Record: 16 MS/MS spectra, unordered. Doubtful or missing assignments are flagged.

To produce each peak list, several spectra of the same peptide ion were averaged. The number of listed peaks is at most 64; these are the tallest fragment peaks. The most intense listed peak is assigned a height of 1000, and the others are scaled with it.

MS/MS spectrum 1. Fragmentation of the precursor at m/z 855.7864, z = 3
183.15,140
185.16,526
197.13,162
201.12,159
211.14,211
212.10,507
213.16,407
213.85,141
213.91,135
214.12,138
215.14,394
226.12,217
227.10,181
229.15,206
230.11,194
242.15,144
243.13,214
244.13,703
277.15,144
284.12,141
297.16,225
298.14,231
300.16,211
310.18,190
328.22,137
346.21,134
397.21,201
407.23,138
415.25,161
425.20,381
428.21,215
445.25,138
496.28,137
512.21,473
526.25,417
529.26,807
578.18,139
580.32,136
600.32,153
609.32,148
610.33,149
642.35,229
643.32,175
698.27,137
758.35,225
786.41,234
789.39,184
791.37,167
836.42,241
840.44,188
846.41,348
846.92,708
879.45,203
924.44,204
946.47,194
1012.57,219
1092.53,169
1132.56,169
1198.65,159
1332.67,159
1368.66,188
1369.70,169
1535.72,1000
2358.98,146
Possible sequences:
  VIASTKPAQTTVYLEQPEAIDYK, fairly confident
Chemical formula: C116H185N27O38
Matched intensity: 14%
Cleavages seen: 6 of 22
Peak identities: 185.16 = a2, 213.16 = b2, 310.18 = y2, 425.20 = y3, 609.32 = y5, 1092.53 = y9, 1132.56 = y20-H2O++, 1368.66 = y11

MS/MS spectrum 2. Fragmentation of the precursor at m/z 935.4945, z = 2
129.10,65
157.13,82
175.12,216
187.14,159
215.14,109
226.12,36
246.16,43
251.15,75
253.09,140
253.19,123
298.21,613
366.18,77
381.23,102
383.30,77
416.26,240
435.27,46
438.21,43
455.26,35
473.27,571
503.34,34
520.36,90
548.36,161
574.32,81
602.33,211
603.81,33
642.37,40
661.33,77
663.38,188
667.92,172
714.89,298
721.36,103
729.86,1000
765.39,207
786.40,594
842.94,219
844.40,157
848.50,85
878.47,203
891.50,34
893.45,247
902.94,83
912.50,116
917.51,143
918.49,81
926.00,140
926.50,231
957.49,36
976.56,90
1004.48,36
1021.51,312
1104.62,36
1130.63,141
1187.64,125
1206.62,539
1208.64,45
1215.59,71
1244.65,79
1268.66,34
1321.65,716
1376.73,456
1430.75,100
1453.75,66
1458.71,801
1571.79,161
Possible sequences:
  IAIIHDK(cm)QQYGEGLAR, confident
Chemical formula: C82H132N24O26
Matched intensity: 26%
Cleavages seen: 10 of 15
Protein: Leucine-specific-binding protein (livK, P04816)
Peak identities: 157.13 = a2, 175.12 = y1, 246.16 = y2, 298.21 = b3, 366.18 = int IHD, 416.26 = y4, 435.27 = int AIIH, 520.36 = a5, 548.36 = b5, 602.33 = y6, 663.38 = b6, 765.39 = y7, 893.45 = y8, 926.50 = precursor-H2O++, 1004.48 = y9-NH3, 1021.51 = y9, 1268.66 = b10

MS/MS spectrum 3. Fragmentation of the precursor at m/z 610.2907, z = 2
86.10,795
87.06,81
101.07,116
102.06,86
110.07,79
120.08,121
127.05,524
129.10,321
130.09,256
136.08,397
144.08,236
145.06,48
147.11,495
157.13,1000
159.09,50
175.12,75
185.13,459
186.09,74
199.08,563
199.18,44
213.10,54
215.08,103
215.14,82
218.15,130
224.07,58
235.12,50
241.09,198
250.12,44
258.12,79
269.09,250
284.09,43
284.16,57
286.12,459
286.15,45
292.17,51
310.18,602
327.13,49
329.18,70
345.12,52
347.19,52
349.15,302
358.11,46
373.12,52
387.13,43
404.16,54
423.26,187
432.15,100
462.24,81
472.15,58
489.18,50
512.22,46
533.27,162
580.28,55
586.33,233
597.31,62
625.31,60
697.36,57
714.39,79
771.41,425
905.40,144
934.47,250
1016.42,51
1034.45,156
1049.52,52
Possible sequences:
  (cam)-NNYGQYLYK, confident
Chemical formula: C56H78N14O17
Matched intensity: 54%
Cleavages seen: 7 of 8
Protein: Glucose-1-phosphate thymidylyltransferase 1 (rfbA, P37744)
Peak identities: 86.10 = imm(L/I), 87.06 = imm(N), 101.07 = imm(Q), 129.10 = y1-H2O, 130.09 = y1-NH3, 136.08 = imm(Y), 144.08 = a1, 147.11 = y1, 186.09 = int GQ, 258.12 = a2, 269.09 = b2-NH3, 286.12 = b2, 292.17 = y2-H2O, 310.18 = y2, 349.15 = int YGQ, 423.26 = y3, 432.15 = b3-NH3, 462.24 = int GQYL, 489.18 = b4-NH3, 512.22 = int YGQY, 586.33 = y4, 697.36 = y5-NH3, 714.39 = y5, 771.41 = y6, 934.47 = y7

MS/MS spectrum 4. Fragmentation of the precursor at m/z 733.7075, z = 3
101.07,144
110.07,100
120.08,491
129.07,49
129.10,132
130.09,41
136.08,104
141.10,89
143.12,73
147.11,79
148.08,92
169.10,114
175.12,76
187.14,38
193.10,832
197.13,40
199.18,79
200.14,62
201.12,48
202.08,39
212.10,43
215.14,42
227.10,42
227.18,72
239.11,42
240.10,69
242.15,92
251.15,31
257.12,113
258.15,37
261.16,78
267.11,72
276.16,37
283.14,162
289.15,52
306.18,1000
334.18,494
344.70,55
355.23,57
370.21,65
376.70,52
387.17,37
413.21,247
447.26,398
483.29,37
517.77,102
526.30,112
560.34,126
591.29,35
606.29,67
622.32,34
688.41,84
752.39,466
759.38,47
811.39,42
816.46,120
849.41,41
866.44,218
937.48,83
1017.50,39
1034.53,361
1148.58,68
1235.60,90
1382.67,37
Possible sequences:
  (cm)-YLLLQQFSNPANPEIHEK, confident
Chemical formula: C100H151N25O31
Matched intensity: 43%
Cleavages seen: 12 of 17
Protein: Cysteine synthase A (cysK, P0ABK5)
Peak identities: 101.07 = imm(Q), 110.07 = imm(H), 120.08 = imm(F), 129.10 = y1-H2O, 130.09 = y1-NH3, 136.08 = imm(Y), 147.11 = y1, 258.15 = y2-H2O, 276.16 = y2, 283.14 = int NPA, 355.23 = int LLQ, 370.21 = int LQQ, 376.70 = y6++, 413.21 = y3, 483.29 = int LLQQ, 517.77 = y9++, 526.30 = y4, 606.29 = int PEIHE, 622.32 = y16+++, 752.39 = y6, 811.39 = y14-NH3++, 849.41 = y7-NH3, 866.44 = y7, 937.48 = y8, 1017.50 = y9-NH3, 1034.53 = y9, 1148.58 = y10, 1235.60 = y11, 1382.67 = y12

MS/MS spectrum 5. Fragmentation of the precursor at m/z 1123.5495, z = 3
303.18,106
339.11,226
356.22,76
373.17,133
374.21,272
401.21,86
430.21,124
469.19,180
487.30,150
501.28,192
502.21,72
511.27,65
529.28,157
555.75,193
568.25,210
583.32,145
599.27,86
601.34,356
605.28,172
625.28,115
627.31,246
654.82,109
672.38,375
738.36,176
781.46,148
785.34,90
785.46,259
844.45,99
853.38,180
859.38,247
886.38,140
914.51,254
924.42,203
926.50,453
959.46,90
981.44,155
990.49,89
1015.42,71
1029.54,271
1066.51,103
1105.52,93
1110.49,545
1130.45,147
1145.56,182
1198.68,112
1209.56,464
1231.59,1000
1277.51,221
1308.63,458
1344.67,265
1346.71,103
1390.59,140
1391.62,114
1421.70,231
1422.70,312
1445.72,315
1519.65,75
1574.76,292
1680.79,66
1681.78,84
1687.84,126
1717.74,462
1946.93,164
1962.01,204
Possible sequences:
  HEVGLDAGEVVIGS(hexnac)DIETLSDDELANLAQR, fairly confident
Chemical formula: C141H230N38O57
Matched intensity: 32%
Cleavages seen: 13 of 29
Protein: Magnesium-transporting ATPase, P-type 1 (mgtA, P0ABB8)
Peak identities: 303.18 = y2, 374.21 = y3, 487.30 = y4, 601.34 = y5, 672.38 = y6, 785.46 = y7, 914.51 = y8, 1029.54 = y9, 1066.51 = y18-H2O++, 1231.59 = y11, 1344.67 = y12, 1445.72 = y13, 1574.76 = y14, 1681.78 = b15, 1687.84 = y15

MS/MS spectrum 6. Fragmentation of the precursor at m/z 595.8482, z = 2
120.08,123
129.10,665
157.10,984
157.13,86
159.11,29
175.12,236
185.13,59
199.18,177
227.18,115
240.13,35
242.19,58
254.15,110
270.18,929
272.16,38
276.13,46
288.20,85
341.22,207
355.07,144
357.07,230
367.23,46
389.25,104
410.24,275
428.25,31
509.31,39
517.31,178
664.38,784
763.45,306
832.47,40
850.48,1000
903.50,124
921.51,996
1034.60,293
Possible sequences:
  (carb)-LLASVFQTLR, confident
Chemical formula: C54H91N15O15
Matched intensity: 90%
Cleavages seen: 9 of 9
Protein: Tryptophan biosynthesis protein TrpCF (trpC, P00909)
Peak identities: 120.08 = imm(F), 129.10 = a1, 157.10 = b1, 157.13 = int LA-CO, 175.12 = y1, 185.13 = int LA, 242.19 = a2, 254.15 = int LAS-H2O, 270.18 = b2, 272.16 = int LAS, 276.13 = int FQ, 288.20 = y2, 341.22 = b3, 389.25 = y3, 410.24 = b4-H2O, 428.25 = b4, 509.31 = b5-H2O, 517.31 = y4, 664.38 = y5, 763.45 = y6, 832.47 = y7-H2O, 850.48 = y7, 921.51 = y8, 1034.60 = y9

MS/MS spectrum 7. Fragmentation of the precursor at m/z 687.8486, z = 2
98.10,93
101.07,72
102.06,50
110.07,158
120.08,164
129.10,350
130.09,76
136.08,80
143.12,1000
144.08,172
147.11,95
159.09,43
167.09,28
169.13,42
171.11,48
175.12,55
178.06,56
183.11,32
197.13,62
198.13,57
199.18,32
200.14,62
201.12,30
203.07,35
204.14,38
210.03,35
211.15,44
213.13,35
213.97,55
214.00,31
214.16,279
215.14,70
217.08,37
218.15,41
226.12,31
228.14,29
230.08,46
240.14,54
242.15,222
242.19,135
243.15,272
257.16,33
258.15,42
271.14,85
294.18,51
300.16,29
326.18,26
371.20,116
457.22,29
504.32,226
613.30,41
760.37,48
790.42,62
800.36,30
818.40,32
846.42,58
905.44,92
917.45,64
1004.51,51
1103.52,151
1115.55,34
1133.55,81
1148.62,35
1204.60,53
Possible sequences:
  (cam)-IAEVDGNDPLFK, confident
Chemical formula: C61H95N15O21
Matched intensity: 54%
Cleavages seen: 8 of 11
Protein: Bifunctional aspartokinase/homoserine dehydrogenase 1 (thrA, P00561)
Peak identities: 102.06 = imm(E), 120.08 = imm(F), 129.10 = y1-H2O, 130.09 = y1-NH3, 143.12 = a1, 147.11 = y1, 171.11 = b1, 211.15 = int PL, 214.16 = a2, 230.08 = int ND, 242.15 = b2, 294.18 = y2, 300.16 = int AEV, 326.18 = int DPL, 371.20 = b3, 504.32 = y4, 790.42 = y7, 905.44 = y8, 1004.51 = y9, 1115.55 = y10-H2O, 1204.60 = y11

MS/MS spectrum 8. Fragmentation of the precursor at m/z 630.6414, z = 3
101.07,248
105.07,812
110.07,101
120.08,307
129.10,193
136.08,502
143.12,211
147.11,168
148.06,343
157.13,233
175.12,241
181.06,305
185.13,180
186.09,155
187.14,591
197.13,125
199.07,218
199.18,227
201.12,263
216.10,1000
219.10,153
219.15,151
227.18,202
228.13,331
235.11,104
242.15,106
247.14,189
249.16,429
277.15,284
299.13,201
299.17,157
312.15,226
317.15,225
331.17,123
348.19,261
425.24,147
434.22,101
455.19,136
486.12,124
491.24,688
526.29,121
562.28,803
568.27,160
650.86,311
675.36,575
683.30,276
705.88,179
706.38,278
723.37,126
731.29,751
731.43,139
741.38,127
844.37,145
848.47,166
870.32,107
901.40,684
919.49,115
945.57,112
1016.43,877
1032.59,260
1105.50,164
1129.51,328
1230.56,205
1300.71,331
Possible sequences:
  SQTIDLTLDGLSCGHCVK, tentative
Peak identities: 101.07 = imm(Q), 110.07 = imm(H), 129.10 = y1-H2O, 147.11 = y1, 199.07 = b2-NH3, 216.10 = b2, 235.11 = y4-NH3++, 299.13 = b3-H2O, 317.15 = b3, 741.38 = b7-H2O

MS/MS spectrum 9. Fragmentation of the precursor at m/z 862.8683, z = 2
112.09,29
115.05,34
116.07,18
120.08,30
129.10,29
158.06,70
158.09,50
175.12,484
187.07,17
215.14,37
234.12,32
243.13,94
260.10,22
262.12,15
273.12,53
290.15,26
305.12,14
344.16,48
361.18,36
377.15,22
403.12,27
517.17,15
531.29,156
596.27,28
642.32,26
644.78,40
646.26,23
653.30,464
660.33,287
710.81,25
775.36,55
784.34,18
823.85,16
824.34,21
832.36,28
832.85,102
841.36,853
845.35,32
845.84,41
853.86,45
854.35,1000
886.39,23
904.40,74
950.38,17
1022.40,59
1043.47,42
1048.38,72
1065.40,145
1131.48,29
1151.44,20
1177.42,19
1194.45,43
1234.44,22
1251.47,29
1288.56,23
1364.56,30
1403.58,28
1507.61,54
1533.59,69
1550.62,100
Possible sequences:
  (carb)-NFDNMREDEGLADR, confident
Chemical formula: C68H105N23O28S
Matched intensity: 71%
Cleavages seen: 12 of 13
Protein: Alkyl hydroperoxide reductase C (ahpC, P0AE08)
Peak identities: 112.09 = imm(R-NH3), 120.08 = imm(F), 158.06 = b1, 158.09 = y1-NH3, 175.12 = y1, 187.07 = int EG, 273.12 = y2-NH3, 290.15 = y2, 305.12 = b2, 344.16 = y3-NH3, 361.18 = y3, 377.15 = int FDN, 403.12 = b3-NH3, 517.17 = b4-NH3, 531.29 = y5, 596.27 = y10++, 642.32 = y6-H2O, 644.78 = y11-NH3++, 653.30 = y11++, 660.33 = y6, 710.81 = y12++, 775.36 = y7, 784.34 = y13++, 853.86 = precursor-H2O++, 854.35 = precursor-NH3++, 886.39 = y8-H2O, 904.40 = y8, 950.38 = b7, 1043.47 = y9-NH3, 1048.38 = b8-NH3, 1065.40 = b8, 1177.42 = b9-NH3, 1194.45 = b9, 1234.44 = b10-NH3, 1251.47 = b10, 1288.56 = y11-NH3, 1364.56 = b11, 1403.58 = y12-NH3, 1533.59 = b13-NH3, 1550.62 = b13

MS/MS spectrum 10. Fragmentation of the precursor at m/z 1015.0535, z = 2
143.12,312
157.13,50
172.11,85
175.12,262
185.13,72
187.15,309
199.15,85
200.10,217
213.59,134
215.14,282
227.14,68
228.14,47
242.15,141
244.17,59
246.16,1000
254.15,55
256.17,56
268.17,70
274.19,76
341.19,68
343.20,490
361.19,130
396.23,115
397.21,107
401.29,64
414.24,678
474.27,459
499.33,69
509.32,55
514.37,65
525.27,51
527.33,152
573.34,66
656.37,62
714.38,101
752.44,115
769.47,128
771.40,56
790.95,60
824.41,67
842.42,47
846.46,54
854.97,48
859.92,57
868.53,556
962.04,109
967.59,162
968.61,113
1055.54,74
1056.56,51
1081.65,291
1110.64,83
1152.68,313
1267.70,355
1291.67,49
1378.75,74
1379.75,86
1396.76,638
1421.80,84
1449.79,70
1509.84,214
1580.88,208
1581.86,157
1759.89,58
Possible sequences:
  TLQAIEDA(me3)NVVM(ox)LVIDAR, confident
Chemical formula: C88H153N23O29S
Matched intensity: 59%
Cleavages seen: 11 of 17
Protein: GTPase Der (der, P0A6P5)
Peak identities: 157.13 = int AI-CO, 172.11 = int QA-CO, 175.12 = y1, 185.13 = int AI, 187.15 = a2, 199.15 = int VV, 200.10 = int QA, 215.14 = b2, 228.14 = int A(me3)N, 242.15 = int LQ, 246.16 = y2, 343.20 = b3, 361.19 = y3, 396.23 = b4-H2O, 397.21 = b4-NH3, 414.24 = b4, 474.27 = y4, 499.33 = a5, 509.32 = b5-H2O, 527.33 = b5, 573.34 = y5, 656.37 = b6, 769.47 = y7-CH4SO, 771.40 = b7, 868.53 = y8-CH4SO, 967.59 = y9-CH4SO, 968.61 = y9-CH4SO M+1, 1081.65 = y10-CH4SO

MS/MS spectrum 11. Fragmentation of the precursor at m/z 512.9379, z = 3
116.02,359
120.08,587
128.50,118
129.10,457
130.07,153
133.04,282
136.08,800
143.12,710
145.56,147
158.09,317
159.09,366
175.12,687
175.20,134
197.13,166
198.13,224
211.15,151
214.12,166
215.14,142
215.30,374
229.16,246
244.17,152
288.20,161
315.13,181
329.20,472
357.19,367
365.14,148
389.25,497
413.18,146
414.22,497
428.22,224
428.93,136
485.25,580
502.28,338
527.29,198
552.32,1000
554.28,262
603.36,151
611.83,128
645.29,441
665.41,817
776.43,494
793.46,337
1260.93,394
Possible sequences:
  (cam)-LWGAC(cam)VQLYTLR, confident
Chemical formula: C70H109N19O18S
Matched intensity: 62%
Cleavages seen: 10 of 11
Protein: 4-alpha-glucanotransferase (malQ, P15977)
Peak identities: 133.04 = imm(C(cam)), 136.08 = imm(Y), 143.12 = a1, 158.09 = y1-NH3, 159.09 = imm(W), 175.12 = y1, 197.13 = int TL-H2O, 215.14 = int TL, 288.20 = y2, 329.20 = a2, 357.19 = b2, 389.25 = y3, 414.22 = b3, 485.25 = b4, 552.32 = y4, 645.29 = b5, 665.41 = y5, 776.43 = y6-NH3, 793.46 = y6

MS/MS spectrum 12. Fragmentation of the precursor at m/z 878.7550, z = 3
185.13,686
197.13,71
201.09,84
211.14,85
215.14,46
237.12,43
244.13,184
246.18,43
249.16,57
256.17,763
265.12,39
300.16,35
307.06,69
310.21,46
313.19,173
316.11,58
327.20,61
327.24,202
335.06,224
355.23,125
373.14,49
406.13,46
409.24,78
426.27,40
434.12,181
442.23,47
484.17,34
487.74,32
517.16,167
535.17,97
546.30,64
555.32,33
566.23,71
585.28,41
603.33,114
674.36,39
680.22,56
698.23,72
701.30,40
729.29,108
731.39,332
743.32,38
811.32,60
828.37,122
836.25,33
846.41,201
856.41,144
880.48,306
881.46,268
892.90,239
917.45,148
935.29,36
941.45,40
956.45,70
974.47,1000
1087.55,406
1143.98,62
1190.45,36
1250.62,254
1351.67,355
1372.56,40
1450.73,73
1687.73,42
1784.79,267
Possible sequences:
  QIAAVAEDGEPCVTYIGADGAGHYVK, confident
Chemical formula: C115H176N30O39S
Matched intensity: 49%
Cleavages seen: 14 of 25
Peak identities: 246.18 = y2, 256.17 = int IAA, 300.16 = int VAE, 313.19 = b3, 316.11 = int AED, 355.23 = int IAAV, 373.14 = int AEDG, 409.24 = y3, 487.74 = y10++, 546.30 = y4, 603.33 = y5, 674.36 = y6, 731.39 = y7, 846.41 = y8, 917.45 = y9, 956.45 = y10-H2O, 974.47 = y10, 1087.55 = y11, 1250.62 = y12, 1351.67 = y13, 1450.73 = y14

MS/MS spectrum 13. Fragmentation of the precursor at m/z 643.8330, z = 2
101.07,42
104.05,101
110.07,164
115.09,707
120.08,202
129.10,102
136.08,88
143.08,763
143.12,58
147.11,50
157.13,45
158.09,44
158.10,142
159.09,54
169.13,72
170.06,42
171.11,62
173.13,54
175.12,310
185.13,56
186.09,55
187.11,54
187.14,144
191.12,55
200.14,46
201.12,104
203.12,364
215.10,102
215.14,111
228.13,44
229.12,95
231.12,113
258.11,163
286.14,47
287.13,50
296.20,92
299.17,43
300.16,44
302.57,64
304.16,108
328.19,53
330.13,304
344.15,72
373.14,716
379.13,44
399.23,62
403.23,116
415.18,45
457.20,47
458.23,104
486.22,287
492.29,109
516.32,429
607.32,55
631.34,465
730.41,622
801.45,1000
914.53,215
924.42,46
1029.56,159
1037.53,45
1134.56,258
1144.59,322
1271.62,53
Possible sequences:
  (carb)-VDDLAVDLVER, confident
Chemical formula: C54H91N15O21
Matched intensity: 70%
Cleavages seen: 10 of 10
Protein: Formate acetyltransferase 1 (pflB, P09373)
Peak identities: 115.09 = a1, 143.08 = b1, 143.12 = int AV-CO, 157.13 = int LA-CO, 158.09 = y1-NH3, 171.11 = int AV, 175.12 = y1, 185.13 = int LA, 187.11 = int VD-CO, 201.12 = int DL-CO, 215.10 = int VD, 229.12 = int DL, 258.11 = b2, 286.14 = int AVD, 287.13 = y2-NH3, 300.16 = int DLA, 304.16 = y2, 328.19 = int VDL, 344.15 = int DDL, 373.14 = b3, 399.23 = int DLAV, 403.23 = y3, 415.18 = int DDLA, 458.23 = a4, 486.22 = b4, 516.32 = y4, 631.34 = y5, 730.41 = y6, 801.45 = y7, 914.53 = y8, 1029.56 = y9, 1144.59 = y10

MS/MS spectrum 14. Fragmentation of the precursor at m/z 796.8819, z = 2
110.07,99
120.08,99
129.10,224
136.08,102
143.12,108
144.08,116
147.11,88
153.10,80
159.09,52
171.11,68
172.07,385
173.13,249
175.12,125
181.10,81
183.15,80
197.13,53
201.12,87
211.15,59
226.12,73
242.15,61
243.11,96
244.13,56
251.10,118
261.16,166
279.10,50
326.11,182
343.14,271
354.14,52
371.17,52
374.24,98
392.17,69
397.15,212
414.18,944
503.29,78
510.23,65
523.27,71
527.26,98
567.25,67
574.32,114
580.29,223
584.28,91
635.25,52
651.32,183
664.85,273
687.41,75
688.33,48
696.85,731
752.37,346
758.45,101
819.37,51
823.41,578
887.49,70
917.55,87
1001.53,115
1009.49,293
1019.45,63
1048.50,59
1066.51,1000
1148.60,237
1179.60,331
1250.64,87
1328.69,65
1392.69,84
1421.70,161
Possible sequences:
  (carb)-QGNALGWATAGGSGFR, confident
Chemical formula: C68H101N23O22
Matched intensity: 62%
Cleavages seen: 11 of 15
Protein: Small ribosomal subunit protein uS11 (rpsK, P0A7R9)
Peak identities: 120.08 = imm(F), 143.12 = int LG-CO, 144.08 = a1, 159.09 = imm(W), 171.11 = int LG, 172.07 = b1, 175.12 = y1, 226.12 = int ATA-H2O, 242.15 = int ALG, 243.11 = int GNA, 244.13 = int ATA, 326.11 = b3-NH3, 343.14 = b3, 397.15 = b4-NH3, 414.18 = b4, 510.23 = b5-NH3, 523.27 = y5, 527.26 = b5, 567.25 = b6-NH3, 580.29 = y6, 584.28 = b6, 651.32 = y7, 752.37 = y8, 823.41 = y9, 1009.49 = y10, 1048.50 = y11-H2O, 1066.51 = y11, 1179.60 = y12, 1250.64 = y13, 1421.70 = y15

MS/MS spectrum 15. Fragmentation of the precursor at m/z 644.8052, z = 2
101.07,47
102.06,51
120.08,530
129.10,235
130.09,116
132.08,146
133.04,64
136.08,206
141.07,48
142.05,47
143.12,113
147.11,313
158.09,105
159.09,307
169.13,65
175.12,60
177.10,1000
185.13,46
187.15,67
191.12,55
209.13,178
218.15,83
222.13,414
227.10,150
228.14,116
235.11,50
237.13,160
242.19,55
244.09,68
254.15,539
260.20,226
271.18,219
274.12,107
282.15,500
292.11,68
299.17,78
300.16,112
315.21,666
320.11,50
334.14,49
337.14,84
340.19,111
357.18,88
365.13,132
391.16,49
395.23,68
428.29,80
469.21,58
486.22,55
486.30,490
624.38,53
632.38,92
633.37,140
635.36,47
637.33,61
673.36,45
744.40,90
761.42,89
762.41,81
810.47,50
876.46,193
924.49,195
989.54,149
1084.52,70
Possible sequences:
  (cam)-FC(cam)YEGFLPAK, confident
Chemical formula: C61H85N13O16S
Matched intensity: 41%
Cleavages seen: 8 of 9
Protein: Ribosomal RNA small subunit methyltransferase I (rsmI, P67087)
Peak identities: 102.06 = imm(E), 120.08 = imm(F), 129.10 = y1-H2O, 130.09 = y1-NH3, 133.04 = imm(C(cam)), 136.08 = imm(Y), 147.11 = y1, 177.10 = a1, 218.15 = y2, 315.21 = y3, 334.14 = int EGF, 337.14 = a2, 365.13 = b2, 428.29 = y4, 632.38 = y6, 744.40 = y7-NH3, 761.42 = y7, 924.49 = y8, 1084.52 = y9

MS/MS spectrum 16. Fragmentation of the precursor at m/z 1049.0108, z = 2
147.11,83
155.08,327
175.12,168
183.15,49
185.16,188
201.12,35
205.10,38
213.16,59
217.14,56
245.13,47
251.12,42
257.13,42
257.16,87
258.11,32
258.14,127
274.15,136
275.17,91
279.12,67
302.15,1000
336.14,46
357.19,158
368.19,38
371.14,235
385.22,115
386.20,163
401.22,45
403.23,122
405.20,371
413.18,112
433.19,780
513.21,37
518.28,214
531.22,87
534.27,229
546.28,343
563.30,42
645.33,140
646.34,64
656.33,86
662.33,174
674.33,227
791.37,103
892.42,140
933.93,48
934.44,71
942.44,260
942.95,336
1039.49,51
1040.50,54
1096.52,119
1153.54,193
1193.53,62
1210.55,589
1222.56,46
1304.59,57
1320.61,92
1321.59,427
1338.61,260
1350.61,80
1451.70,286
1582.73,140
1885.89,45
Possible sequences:
  VIPGF(deam)MIQGGGFTEQMQQK, confident
Chemical formula: C93H145N23O28S2
Matched intensity: 50%
Cleavages seen: 15 of 18
Protein: Peptidyl-prolyl cis-trans isomerase A (ppiA, P0AFL3)
Peak identities: 147.11 = y1, 155.08 = int PG, 185.16 = a2, 205.10 = int GF, 213.16 = b2, 217.14 = int MI-CO, 245.13 = int MI, 257.13 = int QQ, 257.16 = y2-H2O, 258.11 = int EQ, 258.14 = y2-NH3, 275.17 = y2, 385.22 = y3-H2O, 386.20 = y3-NH3, 403.23 = y3, 534.27 = y4, 662.33 = y5, 791.37 = y6, 892.42 = y7, 933.93 = y17-H2O++, 934.44 = y17-H2O++ M+1, 942.95 = y17++, 1039.49 = y8, 1040.50 = precursor-NH3++, 1096.52 = y9, 1153.54 = y10, 1193.53 = y11-NH3, 1210.55 = y11, 1320.61 = y12-H2O, 1321.59 = y12-NH3, 1338.61 = y12, 1451.70 = y13, 1582.73 = y14

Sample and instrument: The sample originates from Escherichia coli. Fragmentation | HCD.